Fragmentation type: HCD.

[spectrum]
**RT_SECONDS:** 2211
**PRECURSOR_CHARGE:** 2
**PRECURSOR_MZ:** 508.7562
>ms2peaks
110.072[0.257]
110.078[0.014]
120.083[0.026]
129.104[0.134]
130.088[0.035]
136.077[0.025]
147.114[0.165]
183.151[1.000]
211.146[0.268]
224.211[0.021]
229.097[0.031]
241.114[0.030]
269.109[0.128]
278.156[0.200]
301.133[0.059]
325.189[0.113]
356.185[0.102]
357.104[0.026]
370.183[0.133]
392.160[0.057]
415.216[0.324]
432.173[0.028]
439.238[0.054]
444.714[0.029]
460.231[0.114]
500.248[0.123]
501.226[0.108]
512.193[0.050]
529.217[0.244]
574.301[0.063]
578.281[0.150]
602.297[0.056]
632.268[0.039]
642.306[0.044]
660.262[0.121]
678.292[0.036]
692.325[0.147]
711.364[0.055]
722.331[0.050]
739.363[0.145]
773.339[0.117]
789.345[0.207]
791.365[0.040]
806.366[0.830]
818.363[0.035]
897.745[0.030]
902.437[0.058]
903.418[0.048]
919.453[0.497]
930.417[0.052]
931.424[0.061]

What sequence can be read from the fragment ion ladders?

The precursor at m/z 508.7562 with charge 2+ has a neutral mass of 1015.498 Da.

y ions read from the C-terminal end; the starting point is water plus a proton (19.018):
y1 147.114: +128.096 = K
y2 278.156: +131.042 = M
y3 415.216: +137.060 = H
y4 578.281: +163.065 = Y
y5 692.325: +114.044 = N
y6 806.366: +114.041 = N
y7 919.453: +113.087 = L/I
End of the y ladder to MH+: 97.05 = P

b ladder (N-terminus first), start = proton (1.007):
b2 211.146: +210.139 = tentatively L/I + P, order unknown
b3 325.189: +114.043 = N
b4 439.238: +114.049 = N
b5 602.297: +163.059 = Y
b6 739.363: +137.066 = H
Last b ion to MH+ minus water: 259.13 = tentatively K + M, order unknown

Answer: the peptide is PLNNYHMK, with calculated mass 1015.491 Da. The masses do not tell L from I, so that choice is not read from the ladders.

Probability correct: 99%
Peaks accounted for: 147.114 = y1, 278.156 = y2, 415.216 = y3, 578.281 = y4, 692.325 = y5, 806.366 = y6, 919.453 = y7, 460.231 = y7(2+), 211.146 = b2, 325.189 = b3, 439.238 = b4, 602.297 = b5, 739.363 = b6, 370.183 = b6(2+), 129.104 = y1-H2O, 130.088 = y1-NH3, 789.345 = y6-NH3, 722.331 = b6-NH3, 183.151 = a2, 574.301 = a5, 711.364 = a6, 500.248 = precursor-NH3(2+), 229.097 = int. NN, 241.114 = int. HM-CO, 269.109 = int. HM, 301.133 = int. YH, 392.160 = int. NNY, 432.173 = int. YHM, 529.217 = int. NNYH, 110.072 = Imm-H, 136.077 = Imm-Y